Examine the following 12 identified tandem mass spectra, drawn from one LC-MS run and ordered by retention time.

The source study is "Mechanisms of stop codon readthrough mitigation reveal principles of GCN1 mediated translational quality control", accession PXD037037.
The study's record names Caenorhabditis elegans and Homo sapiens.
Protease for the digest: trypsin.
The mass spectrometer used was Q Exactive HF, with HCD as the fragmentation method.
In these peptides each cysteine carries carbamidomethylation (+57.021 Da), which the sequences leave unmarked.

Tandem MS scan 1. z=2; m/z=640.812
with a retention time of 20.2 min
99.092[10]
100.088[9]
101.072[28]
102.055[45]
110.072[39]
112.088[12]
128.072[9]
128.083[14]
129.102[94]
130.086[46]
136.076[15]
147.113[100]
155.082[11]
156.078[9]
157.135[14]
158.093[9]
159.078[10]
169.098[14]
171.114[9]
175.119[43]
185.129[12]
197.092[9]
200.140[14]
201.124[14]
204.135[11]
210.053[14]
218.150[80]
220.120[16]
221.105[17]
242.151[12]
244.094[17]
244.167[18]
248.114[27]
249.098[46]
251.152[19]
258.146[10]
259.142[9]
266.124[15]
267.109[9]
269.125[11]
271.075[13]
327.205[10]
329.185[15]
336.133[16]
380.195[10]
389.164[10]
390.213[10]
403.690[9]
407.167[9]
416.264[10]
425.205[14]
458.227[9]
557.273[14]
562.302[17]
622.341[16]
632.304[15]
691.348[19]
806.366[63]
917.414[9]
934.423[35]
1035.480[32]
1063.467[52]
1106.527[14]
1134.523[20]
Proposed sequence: RLYEEDQEAK
Confidence: 99%
Could also be: none in contention
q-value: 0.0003
Matched peaks: y1 at 147.113, y2 at 218.150, b4 at 562.302, b5 at 691.348, b6 at 806.366, b6++ at 403.690, b7 at 934.423, b8 at 1063.467, b9 at 1134.523, y1-H2O at 129.102, y1-NH3 at 130.086, y2-H2O at 200.140, y2-NH3 at 201.124, y3-H2O at 329.185, y4-NH3 at 458.227, b7-NH3 at 917.414, a8 at 1035.480, prec-NH3++ at 632.304, Imm-Q at 101.072, Imm-E at 102.055, Imm-R-NH3 at 112.088, Imm-Y at 136.076

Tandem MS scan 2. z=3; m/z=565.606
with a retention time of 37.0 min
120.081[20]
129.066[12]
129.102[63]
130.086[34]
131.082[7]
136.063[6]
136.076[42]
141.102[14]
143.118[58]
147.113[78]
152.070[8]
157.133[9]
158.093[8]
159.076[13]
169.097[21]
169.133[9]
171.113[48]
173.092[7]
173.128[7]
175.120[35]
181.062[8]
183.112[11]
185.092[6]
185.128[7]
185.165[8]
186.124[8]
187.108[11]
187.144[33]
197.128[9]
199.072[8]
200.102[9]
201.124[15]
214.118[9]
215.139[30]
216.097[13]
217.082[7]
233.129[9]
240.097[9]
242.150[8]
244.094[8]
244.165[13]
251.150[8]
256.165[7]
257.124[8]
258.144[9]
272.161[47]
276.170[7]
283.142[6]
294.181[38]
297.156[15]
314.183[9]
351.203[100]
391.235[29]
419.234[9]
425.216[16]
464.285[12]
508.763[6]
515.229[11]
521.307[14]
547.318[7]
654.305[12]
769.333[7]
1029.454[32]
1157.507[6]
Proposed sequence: GIAPAQQPYDNNGGHR
Confidence: 90%
Could also be: none in contention
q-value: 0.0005
Matched peaks: y1 at 175.120, y6 at 654.305, y7 at 769.333, y9 at 1029.454, y9++ at 515.229, y10 at 1157.507, b2 at 171.113, b3 at 242.150, y1-NH3 at 158.093, a2 at 143.118, internal PAQ at 297.156, internal PAQQ at 425.216, Imm-Y at 136.076

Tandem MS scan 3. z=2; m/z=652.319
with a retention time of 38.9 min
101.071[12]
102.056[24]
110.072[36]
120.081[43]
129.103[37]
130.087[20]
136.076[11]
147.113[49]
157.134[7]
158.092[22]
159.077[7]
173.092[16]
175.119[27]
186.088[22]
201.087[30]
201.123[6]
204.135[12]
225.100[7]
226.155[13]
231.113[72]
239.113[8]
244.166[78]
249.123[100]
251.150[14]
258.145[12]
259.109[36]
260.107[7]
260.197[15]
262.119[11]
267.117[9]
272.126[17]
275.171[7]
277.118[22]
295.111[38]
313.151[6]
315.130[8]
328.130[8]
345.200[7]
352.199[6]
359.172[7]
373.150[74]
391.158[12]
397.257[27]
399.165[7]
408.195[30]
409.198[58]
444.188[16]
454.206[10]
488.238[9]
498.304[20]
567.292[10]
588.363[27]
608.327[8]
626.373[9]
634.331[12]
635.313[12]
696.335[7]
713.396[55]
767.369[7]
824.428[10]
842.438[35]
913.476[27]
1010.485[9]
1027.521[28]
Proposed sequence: EFNAESQTHLK
Confidence: 99%
Could also be: none in contention
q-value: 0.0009
Matched peaks: y1 at 147.113, y2 at 260.197, y3 at 397.257, y4 at 498.304, y6 at 713.396, y7 at 842.438, y8 at 913.476, y9 at 1027.521, b2 at 277.118, b3 at 391.158, y1-H2O at 129.103, y1-NH3 at 130.087, y7-H2O at 824.428, y9-NH3 at 1010.485, b2-H2O at 259.109, b3-H2O at 373.150, b4-H2O at 444.188, a1 at 102.056, a2 at 249.123, internal NA-CO at 158.092, internal AE-CO at 173.092, internal NA at 186.088, internal AE at 201.087, internal TH at 239.113, internal HL at 251.150, internal FN at 262.119, internal NAE at 315.130, internal THL at 352.199, internal SQTH at 454.206, Imm-Q at 101.071, Imm-H at 110.072, Imm-F at 120.081

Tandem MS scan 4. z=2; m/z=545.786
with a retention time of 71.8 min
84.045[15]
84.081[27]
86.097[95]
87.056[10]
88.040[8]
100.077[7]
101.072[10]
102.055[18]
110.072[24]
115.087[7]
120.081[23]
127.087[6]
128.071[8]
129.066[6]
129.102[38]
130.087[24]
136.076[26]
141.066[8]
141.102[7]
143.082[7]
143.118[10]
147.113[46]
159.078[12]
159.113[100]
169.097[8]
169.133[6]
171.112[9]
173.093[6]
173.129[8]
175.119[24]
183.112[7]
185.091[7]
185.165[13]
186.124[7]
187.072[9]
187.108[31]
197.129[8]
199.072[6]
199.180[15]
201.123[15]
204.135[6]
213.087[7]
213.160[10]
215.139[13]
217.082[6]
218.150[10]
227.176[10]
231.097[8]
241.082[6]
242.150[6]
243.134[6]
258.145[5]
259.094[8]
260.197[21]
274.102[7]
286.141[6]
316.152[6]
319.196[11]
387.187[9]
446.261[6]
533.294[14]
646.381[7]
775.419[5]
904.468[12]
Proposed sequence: SVEELSADIK
Confidence: 99%
Could also be: none in contention
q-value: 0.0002
Matched peaks: y1 at 147.113, y2 at 260.197, y4 at 446.261, y5 at 533.294, y6 at 646.381, y7 at 775.419, y8 at 904.468, b2 at 187.108, b3 at 316.152, y1-H2O at 129.102, y1-NH3 at 130.087, y5-H2O++ at 258.145, b2-H2O at 169.097, a2 at 159.113, internal SA-H2O at 141.066, internal SA at 159.078, internal LS-CO at 173.129, internal LS-H2O at 183.112, internal AD at 187.072, internal LS at 201.123, internal EL-CO at 215.139, internal EE-CO at 231.097, internal EE-H2O at 241.082, internal EL at 243.134, internal EE at 259.094, internal SAD at 274.102, internal LSAD at 387.187, Imm-E-H2O at 84.045, Imm-K-NH3 at 84.081, Imm-L/I at 86.097, Imm-D at 88.040, Imm-E at 102.055

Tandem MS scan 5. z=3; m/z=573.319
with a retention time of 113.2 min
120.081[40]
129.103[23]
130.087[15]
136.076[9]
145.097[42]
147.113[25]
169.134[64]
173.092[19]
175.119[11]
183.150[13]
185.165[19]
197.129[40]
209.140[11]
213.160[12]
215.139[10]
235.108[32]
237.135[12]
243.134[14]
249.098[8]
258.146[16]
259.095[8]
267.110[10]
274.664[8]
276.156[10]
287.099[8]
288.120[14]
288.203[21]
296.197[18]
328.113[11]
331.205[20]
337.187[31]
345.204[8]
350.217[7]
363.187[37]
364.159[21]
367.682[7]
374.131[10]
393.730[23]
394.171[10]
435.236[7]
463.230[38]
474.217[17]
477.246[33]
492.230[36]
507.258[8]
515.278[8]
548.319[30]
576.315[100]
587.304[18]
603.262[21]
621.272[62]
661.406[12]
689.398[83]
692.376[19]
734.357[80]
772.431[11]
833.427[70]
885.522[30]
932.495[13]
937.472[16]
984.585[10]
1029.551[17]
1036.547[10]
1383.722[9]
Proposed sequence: LPEHVIPVVIEESEK
Confidence: 99%
Could also be: none in contention
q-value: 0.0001
Matched peaks: y1 at 147.113, y2 at 276.156, y3 at 363.187, y4 at 492.230, y5 at 621.272, y6 at 734.357, y6++ at 367.682, y7 at 833.427, y8 at 932.495, y9 at 1029.551, y9++ at 515.278, b4 at 477.246, b5 at 576.315, b6 at 689.398, b6++ at 345.204, b7++ at 393.730, b8 at 885.522, b9 at 984.585, y1-H2O at 129.103, y1-NH3 at 130.087, y2-H2O at 258.146, y3-H2O++ at 173.092, y4-H2O at 474.217, y5-H2O at 603.262, a2 at 183.150, a5 at 548.319, a6 at 661.406, internal PV-CO at 169.134, internal VI-CO at 185.165, internal PV at 197.129, internal HV-CO at 209.140, internal VI at 213.160, internal IE-CO at 215.139, internal HV at 237.135, internal IE at 243.134, internal EH-H2O at 249.098, internal EE at 259.095, internal EH at 267.110, internal PVV at 296.197, internal HVI at 350.217, internal PEH at 364.159, internal PEHV at 463.230

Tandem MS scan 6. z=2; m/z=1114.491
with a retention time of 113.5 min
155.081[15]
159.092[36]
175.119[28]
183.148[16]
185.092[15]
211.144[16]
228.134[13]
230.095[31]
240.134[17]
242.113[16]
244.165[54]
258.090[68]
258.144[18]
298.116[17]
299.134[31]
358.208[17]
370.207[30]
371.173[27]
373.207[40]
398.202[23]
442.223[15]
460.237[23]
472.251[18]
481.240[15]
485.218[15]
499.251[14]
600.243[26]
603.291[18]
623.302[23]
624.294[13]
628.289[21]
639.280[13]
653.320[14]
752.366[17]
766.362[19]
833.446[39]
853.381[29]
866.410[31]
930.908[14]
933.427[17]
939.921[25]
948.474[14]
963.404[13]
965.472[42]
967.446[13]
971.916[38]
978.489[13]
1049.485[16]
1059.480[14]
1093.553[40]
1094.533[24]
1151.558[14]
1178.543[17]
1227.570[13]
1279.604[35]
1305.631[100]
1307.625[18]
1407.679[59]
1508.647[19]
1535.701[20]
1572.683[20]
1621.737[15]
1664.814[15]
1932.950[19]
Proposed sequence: ADVPCLNDTEM(ox)LSYMNNPK
Confidence: 90%
Could also be: none in contention
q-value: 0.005
Matched peaks: y2 at 244.165, y3 at 358.208, y4 at 472.251, y5 at 603.291, y6 at 766.362, y7 at 853.381, y13 at 1572.683, y16++ at 971.916, y10-CH4SO at 1178.543, y11-CH4SO at 1279.604, y16-CH4SO++ at 939.921, y16-NH3++ at 963.404, a3 at 258.144

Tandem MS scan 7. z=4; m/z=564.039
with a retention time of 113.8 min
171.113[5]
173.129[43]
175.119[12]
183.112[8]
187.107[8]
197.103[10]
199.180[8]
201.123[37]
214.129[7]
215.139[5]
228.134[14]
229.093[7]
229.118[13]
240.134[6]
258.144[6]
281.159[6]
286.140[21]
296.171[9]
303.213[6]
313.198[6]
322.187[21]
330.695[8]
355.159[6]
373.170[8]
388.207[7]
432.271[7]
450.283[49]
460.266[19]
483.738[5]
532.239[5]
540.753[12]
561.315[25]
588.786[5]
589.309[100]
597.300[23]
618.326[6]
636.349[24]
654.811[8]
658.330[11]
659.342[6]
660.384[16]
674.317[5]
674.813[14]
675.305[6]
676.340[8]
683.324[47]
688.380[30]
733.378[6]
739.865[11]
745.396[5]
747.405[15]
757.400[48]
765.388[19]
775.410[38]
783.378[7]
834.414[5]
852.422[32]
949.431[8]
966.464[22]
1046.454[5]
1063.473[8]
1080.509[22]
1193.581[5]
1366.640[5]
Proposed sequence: GRVFEVSLGDLNNSEADFRK
Confidence: 99%
Could also be: none in contention
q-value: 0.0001
Matched peaks: y2 at 303.213, y3 at 450.283, y5 at 636.349, y6 at 765.388, y7 at 852.422, y8 at 966.464, y8++ at 483.738, y9 at 1080.509, y9++ at 540.753, y10 at 1193.581, y10++ at 597.300, y11++ at 654.811, y12++ at 683.324, y13++ at 739.865, y14++ at 783.378, b2 at 214.129, b3 at 313.198, b4 at 460.266, b5 at 589.309, b6 at 688.380, b7 at 775.410, b7++ at 388.207, y3-H2O at 432.271, y7-H2O at 834.414, y8-NH3 at 949.431, y9-NH3 at 1063.473, y9-NH3++ at 532.239, y10-NH3++ at 588.786, y12-H2O++ at 674.317, y12-NH3++ at 674.813, b2-NH3 at 197.103, b3-NH3 at 296.171, b7-H2O at 757.400, a5 at 561.315, a6 at 660.384, internal LG at 171.113, internal SL-CO at 173.129, internal SL-H2O at 183.112, internal VS at 187.107, internal SL at 201.123, internal LN at 228.134, internal NN at 229.093, internal EV at 229.118, internal SLG-H2O at 240.134, internal SLG at 258.144, internal LGD at 286.140, internal SLGD at 373.170

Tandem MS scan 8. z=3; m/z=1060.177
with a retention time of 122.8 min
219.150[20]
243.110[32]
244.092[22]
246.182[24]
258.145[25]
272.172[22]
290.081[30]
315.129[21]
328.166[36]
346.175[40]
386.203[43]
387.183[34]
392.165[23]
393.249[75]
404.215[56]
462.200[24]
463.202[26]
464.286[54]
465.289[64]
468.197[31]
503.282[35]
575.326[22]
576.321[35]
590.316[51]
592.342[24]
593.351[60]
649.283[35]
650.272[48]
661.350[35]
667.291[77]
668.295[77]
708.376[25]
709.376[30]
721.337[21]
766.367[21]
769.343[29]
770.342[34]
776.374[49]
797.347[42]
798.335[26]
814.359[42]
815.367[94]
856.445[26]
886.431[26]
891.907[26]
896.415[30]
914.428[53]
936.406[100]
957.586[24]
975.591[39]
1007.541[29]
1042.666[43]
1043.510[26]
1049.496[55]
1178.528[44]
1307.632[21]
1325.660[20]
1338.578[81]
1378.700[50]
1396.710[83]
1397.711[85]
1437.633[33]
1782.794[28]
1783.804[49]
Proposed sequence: LVTTPSHATVGSSSAPTFVCEICDASVQEK
Confidence: 90%
Could also be: none in contention
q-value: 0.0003
Matched peaks: y3 at 404.215, y4 at 503.282, y5 at 590.316, y6 at 661.350, y7 at 776.374, y8 at 936.406, y9 at 1049.496, y10 at 1178.528, y11 at 1338.578, y12 at 1437.633, y15 at 1782.794, y15++ at 891.907, b10 at 1007.541, b14 at 1325.660, b15 at 1396.710, y2-H2O at 258.145, y3-H2O at 386.203, y3-NH3 at 387.183, b15-H2O at 1378.700, internal PTF-H2O at 328.166, internal PTF at 346.175, b15 isotope at 1397.711, y15 isotope at 1783.804

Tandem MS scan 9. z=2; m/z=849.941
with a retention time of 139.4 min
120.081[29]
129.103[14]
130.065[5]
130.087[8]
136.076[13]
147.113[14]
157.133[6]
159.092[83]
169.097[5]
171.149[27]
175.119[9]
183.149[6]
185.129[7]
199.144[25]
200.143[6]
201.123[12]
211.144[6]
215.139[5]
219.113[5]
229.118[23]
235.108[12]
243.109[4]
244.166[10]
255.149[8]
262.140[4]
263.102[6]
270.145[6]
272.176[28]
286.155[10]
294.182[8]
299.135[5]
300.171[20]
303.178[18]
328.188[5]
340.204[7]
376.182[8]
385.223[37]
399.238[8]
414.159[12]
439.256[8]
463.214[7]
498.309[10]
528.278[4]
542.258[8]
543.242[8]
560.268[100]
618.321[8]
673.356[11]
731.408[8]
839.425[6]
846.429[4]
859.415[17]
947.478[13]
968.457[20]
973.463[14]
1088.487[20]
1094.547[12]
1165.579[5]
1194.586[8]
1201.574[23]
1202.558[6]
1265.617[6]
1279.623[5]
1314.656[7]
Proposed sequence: VVWLLDGNELPSNDK
Confidence: 99%
Could also be: none in contention
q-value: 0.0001
Matched peaks: y1 at 147.113, y2 at 262.140, y3 at 376.182, y4 at 463.214, y5 at 560.268, y6 at 673.356, y9 at 973.463, y10 at 1088.487, y11 at 1201.574, y12 at 1314.656, b2 at 199.144, b3 at 385.223, b4 at 498.309, y1-H2O at 129.103, y1-NH3 at 130.087, y5-H2O at 542.258, y5-NH3 at 543.242, a2 at 171.149, internal LP-CO at 183.149, internal LD-CO at 201.123, internal LP at 211.144, internal LD at 229.118, internal WL-CO at 272.176, internal VW at 286.155, internal PSN at 299.135, internal WL at 300.171, internal VWL at 399.238, Imm-W at 159.092
Probably co-isolated: DFGTNAFTDISLDQR (2+), giving y1 at 175.119, b2 at 263.102, y2 at 303.178, y5 at 618.321, y6 at 731.408, y7 at 846.429, y8 at 947.478, y9 at 1094.547, y10 at 1165.579, y11 at 1279.623

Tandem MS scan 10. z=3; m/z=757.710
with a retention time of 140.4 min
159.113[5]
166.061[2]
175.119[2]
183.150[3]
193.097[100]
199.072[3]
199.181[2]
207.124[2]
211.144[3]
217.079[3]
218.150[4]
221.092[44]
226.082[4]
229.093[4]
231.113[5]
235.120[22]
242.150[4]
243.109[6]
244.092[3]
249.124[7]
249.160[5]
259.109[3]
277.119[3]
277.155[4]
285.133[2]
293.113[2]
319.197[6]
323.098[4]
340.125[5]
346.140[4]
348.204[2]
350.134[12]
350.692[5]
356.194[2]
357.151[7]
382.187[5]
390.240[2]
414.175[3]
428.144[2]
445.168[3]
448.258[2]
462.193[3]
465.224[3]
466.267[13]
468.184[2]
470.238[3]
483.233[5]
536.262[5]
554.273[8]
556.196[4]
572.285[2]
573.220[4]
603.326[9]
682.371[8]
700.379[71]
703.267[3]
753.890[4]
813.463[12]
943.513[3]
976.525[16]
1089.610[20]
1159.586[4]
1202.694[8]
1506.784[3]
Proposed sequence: GYEFSENNQILYIPHFTAK
Confidence: 99%
Could also be: none in contention
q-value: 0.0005
Matched peaks: y2 at 218.150, y3 at 319.197, y4 at 466.267, y5 at 603.326, y6 at 700.379, y6++ at 350.692, y7 at 813.463, y8 at 976.525, y9 at 1089.610, y10 at 1202.694, b2 at 221.092, b3 at 350.134, y4-H2O at 448.258, y6-H2O at 682.371, a2 at 193.097, internal IP-CO at 183.150, internal PH-CO at 207.124, internal IP at 211.144, internal EN-H2O at 226.082, internal NN at 229.093, internal FT-H2O at 231.113, internal PH at 235.120, internal QI at 242.150, internal NQ at 243.109, internal EN at 244.092, internal FT at 249.124, internal LY-CO at 249.160, internal EF-H2O at 259.109, internal EF at 277.119, internal LY at 277.155, internal HF at 285.133, internal YE at 293.113, internal IPH at 348.204, internal NQI at 356.194, internal NNQ at 357.151, internal PHF at 382.187, internal ILY at 390.240, internal SENN at 445.168, internal NNQI at 470.238, internal PHFT at 483.233, internal PHFTA at 554.273

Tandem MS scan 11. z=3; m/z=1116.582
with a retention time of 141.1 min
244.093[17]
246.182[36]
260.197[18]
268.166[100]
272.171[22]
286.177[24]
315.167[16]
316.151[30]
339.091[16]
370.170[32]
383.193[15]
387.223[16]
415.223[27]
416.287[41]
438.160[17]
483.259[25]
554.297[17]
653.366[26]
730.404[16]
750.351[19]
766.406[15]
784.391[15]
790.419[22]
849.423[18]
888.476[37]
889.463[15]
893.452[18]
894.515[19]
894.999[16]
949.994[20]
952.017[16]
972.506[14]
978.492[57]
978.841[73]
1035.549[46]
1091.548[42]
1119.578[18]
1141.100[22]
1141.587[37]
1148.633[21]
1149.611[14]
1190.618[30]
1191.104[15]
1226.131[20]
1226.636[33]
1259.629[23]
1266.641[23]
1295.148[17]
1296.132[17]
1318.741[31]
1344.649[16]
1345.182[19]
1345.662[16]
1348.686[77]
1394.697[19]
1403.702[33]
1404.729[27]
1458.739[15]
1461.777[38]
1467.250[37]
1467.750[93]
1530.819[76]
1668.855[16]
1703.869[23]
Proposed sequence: VSVEPGSQIAVHSIEFHPDGLIFGTGAADAVVK
Confidence: 90%
Could also be: none in contention
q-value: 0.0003
Matched peaks: y2 at 246.182, y4 at 416.287, y8 at 730.404, y10 at 888.476, y11 at 1035.549, y12 at 1148.633, y14 at 1318.741, y16 at 1530.819, y19++ at 972.506, y22++ at 1141.100, y23++ at 1190.618, y24++ at 1226.131, y29++ at 1467.250, b3 at 286.177, b4 at 415.223, b8 at 784.391, b14 at 1404.729, y29-NH3++ at 1458.739, b3-H2O at 268.166, b21-H2O++ at 1091.548, a4 at 387.223, internal SVE at 316.151, internal PGSQ at 370.170, internal VEPG at 383.193, internal PGSQI at 483.259, internal PGSQIA at 554.297, y24++ isotope at 1226.636, y29++ isotope at 1467.750

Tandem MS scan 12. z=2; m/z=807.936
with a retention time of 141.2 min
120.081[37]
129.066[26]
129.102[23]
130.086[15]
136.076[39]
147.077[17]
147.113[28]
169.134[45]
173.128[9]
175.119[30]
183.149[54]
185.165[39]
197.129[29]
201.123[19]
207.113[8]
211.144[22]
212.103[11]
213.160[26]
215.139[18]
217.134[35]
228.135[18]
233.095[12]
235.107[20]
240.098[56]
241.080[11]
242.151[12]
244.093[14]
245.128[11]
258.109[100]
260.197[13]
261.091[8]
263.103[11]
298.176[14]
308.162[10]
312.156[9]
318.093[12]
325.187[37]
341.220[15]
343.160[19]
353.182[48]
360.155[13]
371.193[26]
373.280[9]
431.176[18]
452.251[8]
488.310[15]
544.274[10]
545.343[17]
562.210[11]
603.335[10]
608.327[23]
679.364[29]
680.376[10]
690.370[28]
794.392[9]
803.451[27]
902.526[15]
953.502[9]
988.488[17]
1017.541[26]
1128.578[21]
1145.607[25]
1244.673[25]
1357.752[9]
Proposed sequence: EQIVQDVISDDLLK
Confidence: 99%
Could also be: none in contention
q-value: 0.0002
Matched peaks: y1 at 147.113, y2 at 260.197, y3 at 373.280, y4 at 488.310, y5 at 603.335, y6 at 690.370, y7 at 803.451, y8 at 902.526, y9 at 1017.541, y10 at 1145.607, y11 at 1244.673, y12 at 1357.752, b2 at 258.109, b3 at 371.193, y1-H2O at 129.102, y1-NH3 at 130.086, y10-NH3 at 1128.578, b2-H2O at 240.098, b2-NH3 at 241.080, b3-H2O at 353.182, b4-H2O at 452.251, internal SDD at 318.093, internal QIV at 341.220, internal VQD at 343.160, internal ISDD at 431.176